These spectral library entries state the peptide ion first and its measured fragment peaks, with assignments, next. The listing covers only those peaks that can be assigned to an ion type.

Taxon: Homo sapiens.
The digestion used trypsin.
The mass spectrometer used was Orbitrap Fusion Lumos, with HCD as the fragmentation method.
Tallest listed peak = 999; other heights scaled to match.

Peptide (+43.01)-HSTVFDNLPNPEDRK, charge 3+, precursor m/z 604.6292
> 120.081  97 <imm. F>
> 129.103  108 <y1-H2O>
> 147.113  66 <y1>
> 153.078  86 <a1>
> 181.072  73 <b1>
> 303.215  148 <y2>
> 322.672  70 <y5++>
> 351.143  82 <b3-H2O>
> 418.242  84 <y3>
> 428.221  120 <y7++>
> 450.211  143 <b4-H2O>
> 468.221  136 <b4>
> 644.339  618 <y5>
> 730.318  152 <b6>
> 741.356  81 <y6-NH3>
> 758.381  187 <y6>
> 827.334  132 <b7-NH3>
> 838.409  146 <y7-NH3>
> 844.361  223 <b7>
> 855.434  999 <y7>
Match probability: 85%